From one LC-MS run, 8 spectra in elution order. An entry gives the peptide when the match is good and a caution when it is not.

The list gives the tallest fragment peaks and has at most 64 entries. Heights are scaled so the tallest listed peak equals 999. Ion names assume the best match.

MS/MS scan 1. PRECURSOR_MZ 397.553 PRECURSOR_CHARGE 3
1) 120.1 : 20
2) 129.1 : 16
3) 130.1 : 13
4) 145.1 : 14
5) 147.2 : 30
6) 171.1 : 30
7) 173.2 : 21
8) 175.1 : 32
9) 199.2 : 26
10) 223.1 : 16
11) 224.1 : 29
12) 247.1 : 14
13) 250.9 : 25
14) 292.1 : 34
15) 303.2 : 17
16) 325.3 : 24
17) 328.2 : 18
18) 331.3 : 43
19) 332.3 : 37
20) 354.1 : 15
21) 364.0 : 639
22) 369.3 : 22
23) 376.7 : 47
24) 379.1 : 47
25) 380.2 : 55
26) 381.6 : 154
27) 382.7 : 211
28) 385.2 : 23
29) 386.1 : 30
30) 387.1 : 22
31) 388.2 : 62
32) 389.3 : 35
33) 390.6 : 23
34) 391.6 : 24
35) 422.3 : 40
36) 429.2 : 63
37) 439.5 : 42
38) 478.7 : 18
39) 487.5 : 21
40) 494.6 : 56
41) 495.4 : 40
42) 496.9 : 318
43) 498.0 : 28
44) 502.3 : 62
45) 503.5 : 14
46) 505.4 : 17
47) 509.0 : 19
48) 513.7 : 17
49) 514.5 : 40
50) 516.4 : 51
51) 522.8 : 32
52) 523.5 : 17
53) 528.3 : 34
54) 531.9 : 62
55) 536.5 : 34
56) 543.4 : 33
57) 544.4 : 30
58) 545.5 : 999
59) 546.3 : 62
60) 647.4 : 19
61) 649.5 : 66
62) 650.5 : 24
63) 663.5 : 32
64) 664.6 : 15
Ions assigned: 147.2 is y1 +K; 331.3 is y3 +LA; 516.4 is y4 +K[+57.0215]; 663.5 is y5 +F; 381.6 is y6(2+) +V; 496.9 is y8(2+) +DD; 545.5 is y9(2+) +P; 364.0 is y9(3+); 199.2 is b2 +TP; 429.2 is b4 +DD; 528.3 is b5 +V; 120.1 is Imm-F; 664.6 is y5 M+1
Ranked matches: {"TPDDVFK[+57.0215]LAK": "moderate, 75%", "another sequence or form": "very weak, 25%"}
Neutral mass: 1189.637 Da

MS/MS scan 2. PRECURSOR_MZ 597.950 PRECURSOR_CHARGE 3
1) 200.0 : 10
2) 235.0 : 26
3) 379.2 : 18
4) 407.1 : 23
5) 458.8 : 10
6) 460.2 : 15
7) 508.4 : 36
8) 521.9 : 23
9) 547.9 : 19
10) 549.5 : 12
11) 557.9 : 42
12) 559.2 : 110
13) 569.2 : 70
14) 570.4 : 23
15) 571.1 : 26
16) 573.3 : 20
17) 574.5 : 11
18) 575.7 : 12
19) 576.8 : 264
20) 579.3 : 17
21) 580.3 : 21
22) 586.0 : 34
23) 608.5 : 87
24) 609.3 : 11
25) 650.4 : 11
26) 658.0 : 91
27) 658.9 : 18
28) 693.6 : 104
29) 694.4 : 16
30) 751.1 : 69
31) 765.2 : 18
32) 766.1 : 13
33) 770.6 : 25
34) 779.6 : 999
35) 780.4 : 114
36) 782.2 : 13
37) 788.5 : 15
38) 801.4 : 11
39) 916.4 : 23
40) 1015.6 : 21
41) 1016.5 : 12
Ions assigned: 573.3 is y4; 916.4 is y7 +DEV; 1015.6 is y8 +V; 508.4 is y8(2+); 557.9 is y9(2+) +V; 608.5 is y10(2+) +T; 658.0 is y11(2+) +V; 693.6 is y12(2+) +A; 751.1 is y13(2+) +D; 779.6 is y14(2+) +G; 569.2 is y15(3+) +M[+15.9949]; 235.0 is b2 +SM[+15.9949]; 407.1 is b4 +GD; 770.6 is y14-H2O(2+); 559.2 is b6-H2O; 1016.5 is y8 M+1
Ranked matches: {"SM[+15.9949]GDAVTVVDEVH[+57.0215]GFR": "moderate, 70%", "another sequence or form": "very weak, 30%"}
Neutral mass: 1790.828 Da

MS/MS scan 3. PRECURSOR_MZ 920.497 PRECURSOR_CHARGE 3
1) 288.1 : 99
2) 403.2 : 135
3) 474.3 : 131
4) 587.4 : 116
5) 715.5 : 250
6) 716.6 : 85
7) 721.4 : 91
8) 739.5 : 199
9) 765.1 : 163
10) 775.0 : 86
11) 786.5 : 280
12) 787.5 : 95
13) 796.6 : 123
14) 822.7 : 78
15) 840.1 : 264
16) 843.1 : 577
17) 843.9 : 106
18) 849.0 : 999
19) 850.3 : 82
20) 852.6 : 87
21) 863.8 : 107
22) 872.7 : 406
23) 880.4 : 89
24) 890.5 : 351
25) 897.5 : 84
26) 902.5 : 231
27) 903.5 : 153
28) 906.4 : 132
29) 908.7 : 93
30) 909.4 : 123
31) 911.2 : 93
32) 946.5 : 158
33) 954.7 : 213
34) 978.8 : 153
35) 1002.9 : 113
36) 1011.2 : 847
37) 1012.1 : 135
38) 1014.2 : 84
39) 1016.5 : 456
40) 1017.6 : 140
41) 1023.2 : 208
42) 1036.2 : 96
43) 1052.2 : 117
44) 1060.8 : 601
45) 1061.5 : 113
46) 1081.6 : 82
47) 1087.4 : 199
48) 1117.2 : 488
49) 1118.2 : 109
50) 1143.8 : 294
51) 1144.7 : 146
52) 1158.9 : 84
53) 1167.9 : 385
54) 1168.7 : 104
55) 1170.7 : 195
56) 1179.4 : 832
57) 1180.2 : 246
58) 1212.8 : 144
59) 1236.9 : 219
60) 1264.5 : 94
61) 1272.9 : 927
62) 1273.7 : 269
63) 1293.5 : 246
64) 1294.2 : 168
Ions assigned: no assignments
Ranked matches: unknown
Neutral mass: 2758.469 Da

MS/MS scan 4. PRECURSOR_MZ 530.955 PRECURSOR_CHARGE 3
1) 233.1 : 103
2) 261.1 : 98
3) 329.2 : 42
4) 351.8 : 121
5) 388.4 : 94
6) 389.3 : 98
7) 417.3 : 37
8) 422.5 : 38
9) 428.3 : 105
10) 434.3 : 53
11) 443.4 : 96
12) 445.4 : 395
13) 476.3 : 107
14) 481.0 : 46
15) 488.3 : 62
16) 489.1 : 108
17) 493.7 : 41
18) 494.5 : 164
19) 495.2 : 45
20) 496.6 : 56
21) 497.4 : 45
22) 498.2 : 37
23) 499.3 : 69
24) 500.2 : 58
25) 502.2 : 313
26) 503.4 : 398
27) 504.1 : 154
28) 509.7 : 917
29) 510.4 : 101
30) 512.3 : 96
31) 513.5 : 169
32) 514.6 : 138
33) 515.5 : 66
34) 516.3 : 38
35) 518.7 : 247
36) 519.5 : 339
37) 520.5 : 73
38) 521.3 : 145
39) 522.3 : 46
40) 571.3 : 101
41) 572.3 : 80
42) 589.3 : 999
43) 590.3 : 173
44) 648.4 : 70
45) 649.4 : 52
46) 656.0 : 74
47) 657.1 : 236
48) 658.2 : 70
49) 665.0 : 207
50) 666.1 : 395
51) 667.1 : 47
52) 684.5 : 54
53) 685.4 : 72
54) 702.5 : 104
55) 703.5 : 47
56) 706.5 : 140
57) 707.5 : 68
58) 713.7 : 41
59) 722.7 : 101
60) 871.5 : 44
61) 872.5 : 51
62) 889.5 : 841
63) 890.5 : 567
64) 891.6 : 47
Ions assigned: 389.3 is y3 +LEK; 706.5 is y6 +GFI; 388.4 is y7(2+) +S[-18.0106]; 889.5 is y8 +N; 445.4 is y8(2+); 666.1 is y12(2+); 722.7 is y13(2+) +L; 261.1 is b2 +M[+15.9949]L; 476.3 is b4 +TN; 589.3 is b5 +L; 702.5 is b6 +I; 351.8 is b6(2+); 443.4 is b8(2+) +NS[-18.0106]; 871.5 is y8-H2O; 872.5 is y8-NH3; 571.3 is b5-H2O; 685.4 is b6-NH3; 434.3 is b8-H2O(2+); 233.1 is a2; 502.2 is y9(2+) or y4; 590.3 is b5 M+1; 703.5 is b6 M+1; 707.5 is y6 M+1; 890.5 is y8 M+1
Ranked matches: {"M[+15.9949]LTNLINS[-18.0106]GFILEK": "strong, 90%"}
Elemental formula: C72H119N17O21S; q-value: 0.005; Neutral mass: 1589.843 Da

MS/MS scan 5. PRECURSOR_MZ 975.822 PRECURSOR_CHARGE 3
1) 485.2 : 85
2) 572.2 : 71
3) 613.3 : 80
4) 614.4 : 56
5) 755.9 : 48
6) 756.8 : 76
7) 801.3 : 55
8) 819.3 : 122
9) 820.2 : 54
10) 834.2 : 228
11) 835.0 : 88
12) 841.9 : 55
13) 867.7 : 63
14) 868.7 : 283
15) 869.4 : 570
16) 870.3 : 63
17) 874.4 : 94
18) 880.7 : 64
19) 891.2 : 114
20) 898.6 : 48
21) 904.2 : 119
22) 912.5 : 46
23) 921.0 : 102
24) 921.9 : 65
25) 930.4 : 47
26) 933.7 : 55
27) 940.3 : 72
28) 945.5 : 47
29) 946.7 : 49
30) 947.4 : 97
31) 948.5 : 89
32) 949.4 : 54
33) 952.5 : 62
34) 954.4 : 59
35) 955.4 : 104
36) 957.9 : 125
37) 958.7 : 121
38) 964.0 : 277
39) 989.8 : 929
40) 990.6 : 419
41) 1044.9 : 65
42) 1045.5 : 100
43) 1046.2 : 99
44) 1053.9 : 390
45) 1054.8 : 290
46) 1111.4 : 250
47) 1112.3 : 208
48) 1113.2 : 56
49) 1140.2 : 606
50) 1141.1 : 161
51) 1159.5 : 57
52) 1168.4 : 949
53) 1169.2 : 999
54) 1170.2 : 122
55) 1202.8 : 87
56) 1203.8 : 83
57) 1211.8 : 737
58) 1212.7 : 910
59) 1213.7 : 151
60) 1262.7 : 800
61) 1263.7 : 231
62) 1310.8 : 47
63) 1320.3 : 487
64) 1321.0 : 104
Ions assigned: 613.3 is y5; 755.9 is y14(2+); 834.2 is y16(2+) +GV; 989.8 is y19(2+) +PTL; 1053.9 is y20(2+) +Q[+0.9840]; 1140.2 is y22(2+) +GD; 1168.4 is y23(2+) +G; 1211.8 is y24(2+) +S; 1262.7 is y25(2+) +T; 1320.3 is y26(2+) +D; 880.7 is y26(3+); 904.2 is y27(3+) +A; 819.3 is b10; 1045.5 is b12 +Q[+0.9840]P; 957.9 is b21(2+); 485.2 is b6-H2O; 572.2 is b7-H2O; 801.3 is b10-H2O; 930.4 is b11-H2O; 820.2 is b10 M+1
Ranked matches: {"AGSADTSGGDQ[+0.9840]PTLGVASLEVAVLDANRPR": "moderate, 65%", "AGSADTSGGDQPTLGVASLEVAVLDAN[+0.9840]RPR": "very weak, 5%", "another sequence or form": "very weak, 30%"}
Neutral mass: 2924.444 Da

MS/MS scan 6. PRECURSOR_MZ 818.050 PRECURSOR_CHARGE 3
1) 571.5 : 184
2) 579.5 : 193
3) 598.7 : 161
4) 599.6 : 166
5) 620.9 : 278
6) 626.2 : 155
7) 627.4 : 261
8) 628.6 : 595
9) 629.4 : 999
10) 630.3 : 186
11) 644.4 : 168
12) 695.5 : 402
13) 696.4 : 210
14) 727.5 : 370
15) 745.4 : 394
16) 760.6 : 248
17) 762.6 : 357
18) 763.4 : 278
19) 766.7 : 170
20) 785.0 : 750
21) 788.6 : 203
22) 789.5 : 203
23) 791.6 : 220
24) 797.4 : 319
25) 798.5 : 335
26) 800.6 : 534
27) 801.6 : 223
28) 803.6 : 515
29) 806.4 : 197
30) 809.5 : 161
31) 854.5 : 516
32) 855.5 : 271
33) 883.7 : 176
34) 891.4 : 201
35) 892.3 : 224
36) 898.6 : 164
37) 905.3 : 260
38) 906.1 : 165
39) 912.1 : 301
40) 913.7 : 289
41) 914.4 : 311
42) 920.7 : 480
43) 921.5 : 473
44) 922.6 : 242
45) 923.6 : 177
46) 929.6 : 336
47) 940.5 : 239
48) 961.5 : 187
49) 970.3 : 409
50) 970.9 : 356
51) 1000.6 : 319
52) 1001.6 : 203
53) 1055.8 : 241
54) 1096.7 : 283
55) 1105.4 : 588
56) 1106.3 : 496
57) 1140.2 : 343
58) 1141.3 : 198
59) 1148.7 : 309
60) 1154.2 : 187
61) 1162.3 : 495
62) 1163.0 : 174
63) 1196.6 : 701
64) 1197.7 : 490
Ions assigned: 644.4 is y5; 745.4 is y6 +T; 929.6 is y8 +AL; 1000.6 is y9 +A; 1196.6 is y11 +PV; 892.3 is y16(2+); 920.7 is y17(2+) +G; 970.3 is y18(2+) +V; 1148.7 is y21(2+) +DNQ; 628.6 is b12(2+); 762.6 is b15(2+) +PVA; 854.5 is b17(2+) +AL; 905.3 is b18(2+) +T; 1055.8 is b20(2+) +WD; 1105.4 is b21(2+) +V; 1001.6 is y9 M+1; 1197.7 is y11 M+1
Ranked matches: {"GVDNQVGYGVVDPVAALTWDVPK + an iron(III) ion in place of three protons (+52.911 Da) (site open)": "weak, 40%", "another sequence or form": "weak, 60%"}
Neutral mass: 2451.128 Da

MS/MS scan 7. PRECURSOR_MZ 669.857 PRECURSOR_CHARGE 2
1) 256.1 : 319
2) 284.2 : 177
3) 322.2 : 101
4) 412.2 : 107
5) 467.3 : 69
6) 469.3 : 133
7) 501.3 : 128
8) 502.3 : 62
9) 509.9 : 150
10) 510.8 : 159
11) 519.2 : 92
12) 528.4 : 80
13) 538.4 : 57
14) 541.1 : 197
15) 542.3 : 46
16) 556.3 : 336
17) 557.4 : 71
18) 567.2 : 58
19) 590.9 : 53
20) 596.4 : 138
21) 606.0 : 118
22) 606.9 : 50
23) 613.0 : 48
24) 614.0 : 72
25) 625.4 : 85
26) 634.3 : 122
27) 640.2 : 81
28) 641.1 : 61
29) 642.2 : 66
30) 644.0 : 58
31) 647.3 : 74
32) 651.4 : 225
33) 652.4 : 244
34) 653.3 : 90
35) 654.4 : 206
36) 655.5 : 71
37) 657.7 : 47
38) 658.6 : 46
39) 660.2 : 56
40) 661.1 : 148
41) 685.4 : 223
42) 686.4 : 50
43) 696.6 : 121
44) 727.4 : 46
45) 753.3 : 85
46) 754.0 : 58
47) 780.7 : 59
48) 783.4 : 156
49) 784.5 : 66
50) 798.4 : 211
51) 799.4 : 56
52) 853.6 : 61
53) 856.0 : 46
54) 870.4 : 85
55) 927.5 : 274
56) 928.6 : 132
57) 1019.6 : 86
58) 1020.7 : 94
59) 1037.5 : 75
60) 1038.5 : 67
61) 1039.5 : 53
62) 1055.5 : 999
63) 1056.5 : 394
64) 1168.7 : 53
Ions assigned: 322.2 is y2 +FR; 469.3 is y3 +F; 556.3 is y4 +S; 685.4 is y5 +E; 798.4 is y6 +L; 927.5 is y7 +E; 1055.5 is y8 +Q; 528.4 is y8(2+); 1168.7 is y9 +I; 284.2 is b2 +[+57.0215]-II; 412.2 is b3 +Q; 654.4 is b5 +EL; 783.4 is b6 +E; 870.4 is b7 +S; 538.4 is y4-H2O; 1037.5 is y8-H2O; 519.2 is y8-H2O(2+); 256.1 is a2; 661.1 is precursor-H2O(2+); 557.4 is y4 M+1; 655.5 is b5 M+1; 686.4 is y5 M+1; 784.5 is b6 M+1; 799.4 is y6 M+1; 928.6 is y7 M+1; 1056.5 is y8 M+1
Ranked matches: {"[+57.0215]-IIQELESFFR": "moderate, 70%", "another sequence or form": "very weak, 30%"}
Neutral mass: 1337.699 Da

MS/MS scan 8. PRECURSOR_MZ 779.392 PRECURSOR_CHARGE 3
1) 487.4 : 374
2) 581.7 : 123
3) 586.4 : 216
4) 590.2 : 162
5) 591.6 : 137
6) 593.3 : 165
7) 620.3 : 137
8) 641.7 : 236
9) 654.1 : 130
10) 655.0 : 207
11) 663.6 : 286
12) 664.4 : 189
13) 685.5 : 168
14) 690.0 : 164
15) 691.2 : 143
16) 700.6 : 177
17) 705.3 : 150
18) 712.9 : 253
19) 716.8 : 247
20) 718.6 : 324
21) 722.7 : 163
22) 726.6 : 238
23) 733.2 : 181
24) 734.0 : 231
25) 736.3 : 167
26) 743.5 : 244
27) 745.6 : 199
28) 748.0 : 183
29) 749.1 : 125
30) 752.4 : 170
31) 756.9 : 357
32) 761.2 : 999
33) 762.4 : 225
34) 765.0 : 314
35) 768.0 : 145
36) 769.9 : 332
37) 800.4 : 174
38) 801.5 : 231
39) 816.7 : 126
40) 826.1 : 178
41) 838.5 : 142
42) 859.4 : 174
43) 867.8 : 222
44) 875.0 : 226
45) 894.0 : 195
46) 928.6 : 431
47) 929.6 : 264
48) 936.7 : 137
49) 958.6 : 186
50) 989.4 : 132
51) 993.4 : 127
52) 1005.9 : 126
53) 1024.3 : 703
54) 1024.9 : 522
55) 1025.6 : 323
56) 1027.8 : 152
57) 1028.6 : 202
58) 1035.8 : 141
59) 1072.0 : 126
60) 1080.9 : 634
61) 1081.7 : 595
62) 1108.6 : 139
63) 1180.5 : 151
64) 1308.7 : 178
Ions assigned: 487.4 is y4; 586.4 is y5 +V; 685.5 is y6 +V; 800.4 is y7 +D; 928.6 is y8 +Q; 1027.8 is y9 +V; 700.6 is y13(2+); 936.7 is b9; 1108.6 is b11 +TA; 590.2 is b12(2+) +A; 1308.7 is b13 +E; 655.0 is b13(2+); 826.1 is b16(2+) +VQD; 1024.3 is b20(2+); 1080.9 is b21(2+) +L; 929.6 is y8 M+1
Ranked matches: {"AAIN[+0.9840]GDFVM[+15.9949]TAAEVQDVVQALR isolated at M+1": "strong, 85%", "another sequence or form": "very weak, 15%"}
Elemental formula: C100H163N27O35S; Neutral mass: 2335.154 Da (M+1 peak)

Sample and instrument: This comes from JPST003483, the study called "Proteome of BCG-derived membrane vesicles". In terms of species, the sample is from Mycobacterium tuberculosis variant bovis BCG. The proteomes of membrane vesicles (extracellular vesicles) from Mycobacterium bovis BCG were compared between two culture conditions: static culture in Sauton's medium, used for vaccine production, and planktonic culture in Mueller-Hinton II broth. Two samples came from each condition. Recorded for this sample: strain: BCG; material: membrane vesicles; extract: SDS-PAGE in-gel tryptic digest. Digestion of the proteins employed trypsin. The instrument used was LTQ Orbitrap Velos Pro. Expect fragment mass errors of up to 0.5 m/z.